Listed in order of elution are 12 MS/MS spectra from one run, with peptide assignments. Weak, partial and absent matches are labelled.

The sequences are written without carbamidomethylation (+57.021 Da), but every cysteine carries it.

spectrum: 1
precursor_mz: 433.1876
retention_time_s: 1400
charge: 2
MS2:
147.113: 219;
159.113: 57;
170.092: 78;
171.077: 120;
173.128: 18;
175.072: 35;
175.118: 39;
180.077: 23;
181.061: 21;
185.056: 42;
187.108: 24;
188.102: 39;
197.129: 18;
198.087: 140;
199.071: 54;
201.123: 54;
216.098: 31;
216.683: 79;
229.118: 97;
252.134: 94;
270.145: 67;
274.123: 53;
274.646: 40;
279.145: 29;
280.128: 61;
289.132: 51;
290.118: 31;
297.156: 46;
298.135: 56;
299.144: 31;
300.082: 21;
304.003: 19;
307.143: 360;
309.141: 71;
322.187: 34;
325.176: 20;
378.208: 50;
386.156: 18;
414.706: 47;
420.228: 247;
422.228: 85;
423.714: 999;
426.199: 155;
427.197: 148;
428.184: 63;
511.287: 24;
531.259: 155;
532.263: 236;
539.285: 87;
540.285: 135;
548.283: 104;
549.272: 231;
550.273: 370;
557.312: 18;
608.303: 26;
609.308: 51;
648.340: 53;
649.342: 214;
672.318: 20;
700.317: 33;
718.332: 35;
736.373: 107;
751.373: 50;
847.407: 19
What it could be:
  DSDPEFR (prob. 90%)
Error: -0.8 ppm | Cleavages seen: 3 of 6 | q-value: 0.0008 | Protein: 4'-phosphopantetheine phosphatase (PANK4, F1MLD0) | Taxon: Bos taurus | Neutral mass: 864.361 Da
Peak assignments: [(175.072, "a(2)"), (175.118, "y(1)"), (185.056, "b(2)-H2O"), (274.646, "y(4)^2+"), (300.082, "b(3)-H2O"), (322.187, "y(2)"), (531.259, "y(4)-NH3"), (548.283, "y(4)")]

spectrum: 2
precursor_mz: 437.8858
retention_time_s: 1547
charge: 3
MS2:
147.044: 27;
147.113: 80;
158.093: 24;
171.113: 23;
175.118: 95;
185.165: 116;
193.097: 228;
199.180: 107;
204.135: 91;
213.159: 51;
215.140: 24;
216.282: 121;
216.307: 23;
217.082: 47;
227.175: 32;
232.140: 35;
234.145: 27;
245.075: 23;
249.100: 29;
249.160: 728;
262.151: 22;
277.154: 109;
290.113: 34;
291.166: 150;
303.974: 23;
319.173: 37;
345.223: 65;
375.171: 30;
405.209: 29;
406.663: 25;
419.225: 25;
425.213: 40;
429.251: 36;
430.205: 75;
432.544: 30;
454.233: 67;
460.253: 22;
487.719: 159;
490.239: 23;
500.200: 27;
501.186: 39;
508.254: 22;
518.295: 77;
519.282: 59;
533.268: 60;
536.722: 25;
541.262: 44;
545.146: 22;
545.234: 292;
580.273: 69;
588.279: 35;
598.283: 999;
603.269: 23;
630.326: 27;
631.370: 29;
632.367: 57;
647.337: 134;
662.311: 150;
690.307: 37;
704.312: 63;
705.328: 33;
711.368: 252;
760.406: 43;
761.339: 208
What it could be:
  QHDHYILNGSK (prob. 90%)
Error: -0.9 ppm | Cleavages seen: 5 of 10 | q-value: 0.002 | Protein: Isobutyryl-CoA dehydrogenase, mitochondrial (ACAD8, Q0NXR6) | Taxon: Bos taurus | Neutral mass: 1310.636 Da
Peak assignments: [(147.113, "y(1)"), (234.145, "y(2)"), (249.100, "b(2)-NH3"), (291.166, "y(3)"), (405.209, "y(4)"), (500.200, "b(4)-H2O"), (501.186, "b(4)-NH3"), (518.295, "y(5)")]

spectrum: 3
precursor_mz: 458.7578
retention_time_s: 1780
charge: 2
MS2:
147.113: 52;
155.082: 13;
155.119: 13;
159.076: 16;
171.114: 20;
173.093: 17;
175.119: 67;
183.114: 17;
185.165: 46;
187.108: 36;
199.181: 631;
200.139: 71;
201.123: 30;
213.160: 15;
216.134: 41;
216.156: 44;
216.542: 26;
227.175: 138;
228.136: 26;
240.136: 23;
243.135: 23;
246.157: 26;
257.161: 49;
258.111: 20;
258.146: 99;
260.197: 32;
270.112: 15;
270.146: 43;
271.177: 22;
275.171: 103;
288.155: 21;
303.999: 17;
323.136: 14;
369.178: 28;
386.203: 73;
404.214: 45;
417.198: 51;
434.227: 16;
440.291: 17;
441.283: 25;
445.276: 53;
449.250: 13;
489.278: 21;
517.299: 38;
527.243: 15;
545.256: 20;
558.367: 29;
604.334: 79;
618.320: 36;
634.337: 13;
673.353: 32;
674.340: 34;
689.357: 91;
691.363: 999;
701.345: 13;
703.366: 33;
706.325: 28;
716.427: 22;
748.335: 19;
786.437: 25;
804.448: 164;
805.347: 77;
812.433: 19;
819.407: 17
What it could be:
  EASALGIQK (prob. 90%)
Error: -1.6 ppm | Cleavages seen: 5 of 8 | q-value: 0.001 | Protein: Glutamate receptor (GRIK3, F1MCM2) | Taxon: Bos taurus | Neutral mass: 915.501 Da
Peak assignments: [(147.113, "y(1)"), (173.093, "a(2)"), (257.161, "y(2)-H2O"), (258.146, "y(2)-NH3"), (270.112, "b(3)-H2O"), (275.171, "y(2)"), (445.276, "y(4)"), (558.367, "y(5)"), (716.427, "y(7)")]
Probably co-isolated: IISSIEQK [z=2] - b(2) 227.175, y(3) 404.214, y(4) 517.299, y(5) 604.334, y(6) 691.363, y(7) 804.448

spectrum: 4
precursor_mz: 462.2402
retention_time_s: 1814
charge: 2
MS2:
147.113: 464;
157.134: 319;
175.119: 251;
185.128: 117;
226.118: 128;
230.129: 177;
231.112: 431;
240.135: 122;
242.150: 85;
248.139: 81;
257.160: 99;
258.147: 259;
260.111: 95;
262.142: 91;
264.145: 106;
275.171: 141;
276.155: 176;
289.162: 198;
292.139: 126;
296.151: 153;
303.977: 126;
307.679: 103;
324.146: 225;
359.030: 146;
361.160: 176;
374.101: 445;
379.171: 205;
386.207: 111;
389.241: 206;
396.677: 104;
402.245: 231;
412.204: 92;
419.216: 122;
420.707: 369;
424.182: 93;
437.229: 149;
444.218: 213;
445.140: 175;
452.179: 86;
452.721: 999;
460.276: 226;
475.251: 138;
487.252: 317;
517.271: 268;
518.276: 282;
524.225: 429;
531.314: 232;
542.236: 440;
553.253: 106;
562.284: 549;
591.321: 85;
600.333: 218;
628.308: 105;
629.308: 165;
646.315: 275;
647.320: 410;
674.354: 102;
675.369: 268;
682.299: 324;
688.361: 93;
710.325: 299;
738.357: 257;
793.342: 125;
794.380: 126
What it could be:
  HWLPQDK (prob. 80%)
  something unlisted (prob. 20%)
Neutral mass: 922.466 Da
Peak assignments: [(147.113, "y(1)"), (262.142, "y(2)"), (296.151, "a(2)"), (324.146, "b(2)"), (419.216, "b(3)-H2O"), (437.229, "b(3)"), (487.252, "y(4)"), (600.333, "y(5)")]

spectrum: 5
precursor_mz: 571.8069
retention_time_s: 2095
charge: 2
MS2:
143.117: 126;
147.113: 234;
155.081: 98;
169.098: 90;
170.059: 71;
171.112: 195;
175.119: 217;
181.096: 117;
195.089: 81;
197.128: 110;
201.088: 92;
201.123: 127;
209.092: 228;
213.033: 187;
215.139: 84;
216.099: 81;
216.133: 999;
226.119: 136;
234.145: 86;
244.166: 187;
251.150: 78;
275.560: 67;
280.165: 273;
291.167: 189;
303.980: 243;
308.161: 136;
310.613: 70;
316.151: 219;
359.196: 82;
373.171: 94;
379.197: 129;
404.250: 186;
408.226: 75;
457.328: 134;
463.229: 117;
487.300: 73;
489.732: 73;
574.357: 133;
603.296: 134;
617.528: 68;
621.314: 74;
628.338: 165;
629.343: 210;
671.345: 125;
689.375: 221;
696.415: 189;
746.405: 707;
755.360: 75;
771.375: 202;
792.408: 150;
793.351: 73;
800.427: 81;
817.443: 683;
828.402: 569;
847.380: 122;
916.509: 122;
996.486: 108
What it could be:
  EPVAGDAVLGSK (prob. 99%)
Error: +1.2 ppm | Cleavages seen: 8 of 11 | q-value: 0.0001 | Protein: Neurosecretory protein VGF (VGF, P86435) | Taxon: Bos taurus | Neutral mass: 1141.599 Da
Peak assignments: [(143.117, "internal VA-CO"), (147.113, "y(1)"), (171.112, "internal VA"), (197.128, "internal PV"), (209.092, "b(2)-H2O"), (216.133, "y(2)-H2O"), (234.145, "y(2)"), (291.167, "y(3)"), (308.161, "b(3)-H2O"), (379.197, "b(4)-H2O"), (404.250, "y(4)"), (574.357, "y(6)"), (746.405, "y(8)"), (817.443, "y(9)"), (916.509, "y(10)")]

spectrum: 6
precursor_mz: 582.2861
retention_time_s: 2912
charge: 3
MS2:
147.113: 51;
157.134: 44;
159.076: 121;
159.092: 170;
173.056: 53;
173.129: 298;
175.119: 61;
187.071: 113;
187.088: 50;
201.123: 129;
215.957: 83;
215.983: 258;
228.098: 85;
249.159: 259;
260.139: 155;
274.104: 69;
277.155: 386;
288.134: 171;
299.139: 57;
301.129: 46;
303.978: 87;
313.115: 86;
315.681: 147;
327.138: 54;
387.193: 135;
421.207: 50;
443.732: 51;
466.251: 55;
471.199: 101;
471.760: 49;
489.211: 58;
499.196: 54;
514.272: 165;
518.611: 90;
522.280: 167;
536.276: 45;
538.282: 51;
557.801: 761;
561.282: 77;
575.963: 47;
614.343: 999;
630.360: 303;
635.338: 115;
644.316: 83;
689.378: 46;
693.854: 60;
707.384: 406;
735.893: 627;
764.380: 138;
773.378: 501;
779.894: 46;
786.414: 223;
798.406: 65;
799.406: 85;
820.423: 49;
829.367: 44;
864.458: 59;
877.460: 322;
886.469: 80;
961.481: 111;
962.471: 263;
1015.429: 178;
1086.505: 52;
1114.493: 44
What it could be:
  DAATVTQM[+15.9949]HFLPGQGR (prob. 90%)
Error: +0.1 ppm | Cleavages seen: 5 of 15 | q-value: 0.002 | Protein: Lethal(2) giant larvae protein homolog 1 (LLGL1, Q8MKF0) | Taxon: Bos taurus | Neutral mass: 1743.836 Da
Peak assignments: [(159.076, "a(2)"), (175.119, "y(1)"), (187.071, "b(2)"), (514.272, "y(5)"), (644.316, "y(11)^2+"), (693.854, "y(12)^2+"), (779.894, "y(14)^2+")]

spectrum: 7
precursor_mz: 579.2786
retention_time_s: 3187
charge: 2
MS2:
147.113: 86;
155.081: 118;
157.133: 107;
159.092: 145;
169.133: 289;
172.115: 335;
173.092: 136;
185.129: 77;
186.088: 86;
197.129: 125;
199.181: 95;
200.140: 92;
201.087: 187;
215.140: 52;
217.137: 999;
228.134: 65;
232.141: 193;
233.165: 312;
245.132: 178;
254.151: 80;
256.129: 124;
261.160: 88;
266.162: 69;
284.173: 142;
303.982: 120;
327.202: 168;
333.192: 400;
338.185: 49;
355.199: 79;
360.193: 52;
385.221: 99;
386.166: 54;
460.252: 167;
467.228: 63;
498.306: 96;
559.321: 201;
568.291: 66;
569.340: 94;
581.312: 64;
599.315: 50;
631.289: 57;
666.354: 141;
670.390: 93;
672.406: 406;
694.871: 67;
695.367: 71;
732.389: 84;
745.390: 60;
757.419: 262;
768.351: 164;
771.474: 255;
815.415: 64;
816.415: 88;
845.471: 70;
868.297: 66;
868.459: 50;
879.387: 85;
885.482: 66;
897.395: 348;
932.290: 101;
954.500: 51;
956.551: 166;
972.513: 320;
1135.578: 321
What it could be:
  FLESVDEYR (prob. 90%)
Error: +2.2 ppm | Cleavages seen: 4 of 8 | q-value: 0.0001 | Protein: Large ribosomal subunit protein mL49 (MRPL49, Q5EA71) | Taxon: Bos taurus | Neutral mass: 1156.543 Da
Peak assignments: [(233.165, "a(2)"), (261.160, "b(2)"), (338.185, "y(2)"), (467.228, "y(3)"), (768.351, "y(6)"), (879.387, "y(7)-H2O"), (897.395, "y(7)")]

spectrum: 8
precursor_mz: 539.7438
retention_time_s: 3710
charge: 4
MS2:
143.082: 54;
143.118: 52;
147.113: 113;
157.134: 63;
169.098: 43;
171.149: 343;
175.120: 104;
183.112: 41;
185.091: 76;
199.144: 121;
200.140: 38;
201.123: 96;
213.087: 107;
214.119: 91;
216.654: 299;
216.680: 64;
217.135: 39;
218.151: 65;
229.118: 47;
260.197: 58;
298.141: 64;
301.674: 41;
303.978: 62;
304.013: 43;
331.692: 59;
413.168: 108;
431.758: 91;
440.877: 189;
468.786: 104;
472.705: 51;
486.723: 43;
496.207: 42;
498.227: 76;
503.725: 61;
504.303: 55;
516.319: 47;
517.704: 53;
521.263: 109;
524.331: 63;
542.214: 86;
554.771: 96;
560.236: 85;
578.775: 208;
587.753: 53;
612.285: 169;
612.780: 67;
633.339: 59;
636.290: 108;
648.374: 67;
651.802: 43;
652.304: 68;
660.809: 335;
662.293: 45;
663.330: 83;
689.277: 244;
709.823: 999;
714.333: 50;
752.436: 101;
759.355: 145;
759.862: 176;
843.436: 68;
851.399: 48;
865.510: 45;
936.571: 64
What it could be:
  FPAEDEFPDLSGHNNHMAK (prob. 99%)
Error: +1.5 ppm | Cleavages seen: 10 of 18 | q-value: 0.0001 | Protein: Creatine kinase B-type (CKB, Q5EA61) | Taxon: Bos taurus | Neutral mass: 2154.946 Da
Peak assignments: [(147.113, "y(1)"), (200.140, "y(2)-H2O"), (201.123, "y(2)-NH3"), (217.135, "a(2)"), (218.151, "y(2)"), (298.141, "internal PAE"), (413.168, "internal PAED"), (440.877, "y(12)^3+"), (498.227, "y(9)^2+"), (542.214, "internal PAEDE"), (554.771, "y(10)^2+"), (560.236, "b(5)"), (612.285, "y(11)^2+"), (651.802, "y(12)-H2O^2+"), (652.304, "y(12)-NH3^2+"), (660.809, "y(12)^2+"), (689.277, "b(6)"), (714.333, "y(6)"), (851.399, "y(7)")]

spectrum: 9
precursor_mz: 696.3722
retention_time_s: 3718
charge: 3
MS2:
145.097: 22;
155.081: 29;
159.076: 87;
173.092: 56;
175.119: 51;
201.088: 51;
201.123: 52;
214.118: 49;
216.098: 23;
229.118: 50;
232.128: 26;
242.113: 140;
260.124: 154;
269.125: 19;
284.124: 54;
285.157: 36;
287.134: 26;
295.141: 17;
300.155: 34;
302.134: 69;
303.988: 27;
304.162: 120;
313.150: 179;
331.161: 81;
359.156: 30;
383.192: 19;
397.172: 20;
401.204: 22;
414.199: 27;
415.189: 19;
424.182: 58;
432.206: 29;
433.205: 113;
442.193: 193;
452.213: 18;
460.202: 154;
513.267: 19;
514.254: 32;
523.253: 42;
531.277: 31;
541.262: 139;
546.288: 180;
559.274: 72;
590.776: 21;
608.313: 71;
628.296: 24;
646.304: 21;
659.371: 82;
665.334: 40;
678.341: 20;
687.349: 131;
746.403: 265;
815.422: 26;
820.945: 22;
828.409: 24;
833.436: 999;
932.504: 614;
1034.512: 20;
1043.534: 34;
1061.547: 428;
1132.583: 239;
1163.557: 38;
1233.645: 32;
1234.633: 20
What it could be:
  FADLNDAAARNAELLRQAK (prob. 60%)
  something unlisted (prob. 40%)
Neutral mass: 2086.095 Da
Peak assignments: [(201.123, "y(2)-NH3"), (514.254, "b(10)-H2O^2+"), (523.253, "b(10)^2+"), (820.945, "y(15)^2+")]
Probably co-isolated: TGTAEVSSILEER [z=2] - b(2) 159.076, y(1) 175.119, b(3) 260.124, y(2) 304.162, b(4) 331.161, y(3) 433.205, b(5) 460.202, y(4) 546.288, b(6) 559.274, b(7) 646.304, y(5) 659.371, y(6) 746.403, y(7) 833.436, y(8) 932.504, y(9) 1061.547, y(10) 1132.583

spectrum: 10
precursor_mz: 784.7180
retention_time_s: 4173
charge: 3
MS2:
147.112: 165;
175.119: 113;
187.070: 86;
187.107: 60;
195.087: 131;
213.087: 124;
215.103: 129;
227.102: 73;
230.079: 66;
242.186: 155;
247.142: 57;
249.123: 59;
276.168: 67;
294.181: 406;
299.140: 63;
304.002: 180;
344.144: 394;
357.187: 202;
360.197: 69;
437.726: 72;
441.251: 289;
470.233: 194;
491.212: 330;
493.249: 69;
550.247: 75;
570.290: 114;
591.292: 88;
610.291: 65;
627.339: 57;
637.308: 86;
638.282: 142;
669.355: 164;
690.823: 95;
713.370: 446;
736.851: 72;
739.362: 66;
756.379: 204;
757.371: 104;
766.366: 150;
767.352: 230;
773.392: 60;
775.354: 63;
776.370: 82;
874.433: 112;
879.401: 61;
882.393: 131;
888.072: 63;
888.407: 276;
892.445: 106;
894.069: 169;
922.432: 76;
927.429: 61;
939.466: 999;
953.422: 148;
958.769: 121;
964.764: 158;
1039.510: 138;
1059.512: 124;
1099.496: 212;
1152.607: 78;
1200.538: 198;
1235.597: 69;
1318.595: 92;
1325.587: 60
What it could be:
  GHPLGETVTFLTCPEPQQGQR (prob. 99%)
Error: -0.3 ppm | Cleavages seen: 10 of 20 | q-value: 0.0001 | Protein: Fatty acid synthase (FASN, Q71SP7) | Taxon: Bos taurus | Neutral mass: 2351.132 Da
Peak assignments: [(175.119, "y(1)"), (195.087, "b(2)"), (357.187, "y(6)^2+"), (360.197, "y(3)"), (437.726, "b(9)-H2O^2+"), (470.233, "y(8)^2+"), (550.247, "y(9)^2+"), (591.292, "b(6)"), (627.339, "b(12)^2+"), (713.370, "y(6)"), (773.392, "b(8)-H2O"), (874.433, "b(9)-H2O"), (892.445, "b(9)"), (922.432, "y(8)-NH3"), (939.466, "y(8)"), (1039.510, "b(10)"), (1099.496, "y(9)"), (1152.607, "b(11)"), (1200.538, "y(10)")]

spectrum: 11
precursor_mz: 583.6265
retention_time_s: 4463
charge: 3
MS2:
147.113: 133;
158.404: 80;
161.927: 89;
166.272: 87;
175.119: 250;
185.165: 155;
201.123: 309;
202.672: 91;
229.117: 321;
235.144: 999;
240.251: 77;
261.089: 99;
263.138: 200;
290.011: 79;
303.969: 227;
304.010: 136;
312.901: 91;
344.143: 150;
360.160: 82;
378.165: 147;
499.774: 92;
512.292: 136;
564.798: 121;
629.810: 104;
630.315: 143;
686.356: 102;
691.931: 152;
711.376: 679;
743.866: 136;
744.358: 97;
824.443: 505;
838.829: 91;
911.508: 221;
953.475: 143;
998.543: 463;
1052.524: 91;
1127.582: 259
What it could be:
  YVDLMESSIAQSIHR (prob. 99%)
Error: +0.8 ppm | Cleavages seen: 9 of 14 | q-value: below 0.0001 | Neutral mass: 1747.858 Da
Peak assignments: [(175.119, "y(1)"), (201.123, "internal SI"), (229.117, "internal DL"), (235.144, "a(2)"), (261.089, "internal ME"), (263.138, "b(2)"), (360.160, "b(3)-H2O"), (378.165, "b(3)"), (499.774, "y(9)^2+"), (512.292, "y(4)"), (629.810, "y(11)^2+"), (630.315, "y(11)^2+ iso1"), (686.356, "y(12)^2+"), (711.376, "y(6)"), (743.866, "y(13)^2+"), (911.508, "y(8)"), (998.543, "y(9)"), (1127.582, "y(10)")]

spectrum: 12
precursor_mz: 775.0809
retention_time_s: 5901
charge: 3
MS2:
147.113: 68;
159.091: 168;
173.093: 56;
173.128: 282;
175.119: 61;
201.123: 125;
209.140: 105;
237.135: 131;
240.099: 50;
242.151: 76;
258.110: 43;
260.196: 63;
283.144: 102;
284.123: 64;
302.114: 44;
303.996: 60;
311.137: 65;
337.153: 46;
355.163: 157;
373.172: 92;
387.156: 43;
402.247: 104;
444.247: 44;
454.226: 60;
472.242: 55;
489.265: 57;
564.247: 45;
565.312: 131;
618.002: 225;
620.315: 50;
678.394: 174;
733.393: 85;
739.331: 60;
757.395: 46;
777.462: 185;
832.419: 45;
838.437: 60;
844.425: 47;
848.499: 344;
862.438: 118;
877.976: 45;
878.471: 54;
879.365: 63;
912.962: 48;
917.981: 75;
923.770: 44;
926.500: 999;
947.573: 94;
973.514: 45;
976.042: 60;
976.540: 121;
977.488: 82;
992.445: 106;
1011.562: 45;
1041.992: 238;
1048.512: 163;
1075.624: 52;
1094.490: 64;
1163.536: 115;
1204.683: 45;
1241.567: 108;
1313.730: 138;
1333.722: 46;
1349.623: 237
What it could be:
  EATAVPPQDLLDRLSSLDNLR (prob. 90%)
Error: +1.3 ppm | Cleavages seen: 6 of 20 | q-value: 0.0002 | Protein: Cytoskeleton associated protein 4 (CKAP4, F1ME65) | Taxon: Bos taurus | Neutral mass: 2322.221 Da
Peak assignments: [(173.093, "a(2)"), (175.119, "y(1)"), (284.123, "b(3)-H2O"), (355.163, "b(4)-H2O"), (373.172, "b(4)"), (402.247, "y(3)"), (444.247, "a(5)"), (454.226, "b(5)-H2O"), (472.242, "b(5)"), (838.437, "b(16)-H2O^2+"), (877.976, "y(15)^2+"), (878.471, "y(15)^2+ iso1"), (917.981, "y(16)-NH3^2+"), (926.500, "y(16)^2+"), (976.042, "y(17)^2+"), (976.540, "y(17)^2+ iso1"), (1011.562, "y(18)^2+")]
Probably co-isolated: QGQYSPM[+15.9949]AIEEQVAVIYAGVR [z=3] - y(5) 565.312, y(6) 678.394, y(7) 777.462, y(8) 848.499, b(8) 879.365, y(9) 947.573, y(10) 1075.624, y(12) 1333.722

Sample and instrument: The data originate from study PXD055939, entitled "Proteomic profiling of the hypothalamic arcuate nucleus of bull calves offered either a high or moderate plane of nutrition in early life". The analysed material came from Bos taurus. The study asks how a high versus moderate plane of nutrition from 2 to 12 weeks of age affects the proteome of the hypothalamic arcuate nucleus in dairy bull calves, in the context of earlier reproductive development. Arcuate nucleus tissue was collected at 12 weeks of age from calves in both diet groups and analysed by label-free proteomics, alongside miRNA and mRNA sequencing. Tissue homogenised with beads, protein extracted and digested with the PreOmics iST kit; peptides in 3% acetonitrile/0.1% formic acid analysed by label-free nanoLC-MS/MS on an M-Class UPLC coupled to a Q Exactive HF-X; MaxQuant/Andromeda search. The proteins had been digested by trypsin. Fragmentation mode: HCD.